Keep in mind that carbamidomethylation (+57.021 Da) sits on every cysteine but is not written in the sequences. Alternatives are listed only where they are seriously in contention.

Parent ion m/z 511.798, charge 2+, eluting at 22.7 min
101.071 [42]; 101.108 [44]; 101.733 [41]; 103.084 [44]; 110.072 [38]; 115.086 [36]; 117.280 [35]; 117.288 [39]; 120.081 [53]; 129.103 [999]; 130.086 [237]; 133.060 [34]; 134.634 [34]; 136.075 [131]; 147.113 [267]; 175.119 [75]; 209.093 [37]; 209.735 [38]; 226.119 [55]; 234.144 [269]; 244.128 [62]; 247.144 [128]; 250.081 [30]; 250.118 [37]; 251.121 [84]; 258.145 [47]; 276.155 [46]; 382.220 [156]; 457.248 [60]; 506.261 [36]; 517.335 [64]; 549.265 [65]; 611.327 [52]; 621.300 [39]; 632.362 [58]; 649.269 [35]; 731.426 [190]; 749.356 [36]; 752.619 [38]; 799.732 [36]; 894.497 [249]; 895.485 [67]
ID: KYVDKLEK, probability 99%
Mods: none; Elemental formula: C47H79N11O14; Calculated monoisotopic mass: 1021.5808 Da; Explained intensity: 57%; Backbone bonds with an ion: 6 of 7; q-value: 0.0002; Source protein: Ubiquitin carboxyl-terminal hydrolase 5 (USP5, P45974); Position in protein: 353-360; Neutral mass: 1021.581 Da
Identified fragments: [(147.113, "y(1)"), (276.155, "y(2)"), (517.335, "y(4)"), (632.362, "y(5)"), (731.426, "y(6)"), (894.497, "y(7)"), (506.261, "b(4)"), (129.103, "y(1)-H2O"), (130.086, "y(1)-NH3"), (258.145, "y(2)-H2O"), (101.108, "a(1)"), (136.075, "Y immonium")]

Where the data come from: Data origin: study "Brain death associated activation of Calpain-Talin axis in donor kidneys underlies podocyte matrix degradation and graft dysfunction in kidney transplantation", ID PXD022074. The sample material stems from Homo sapiens. Experimental condition: run type: fraction series; material: kidney cortex biopsy, pooled; fraction: gel slice 08. For digestion, trypsin was used. The measurements were made on Q Exactive HF.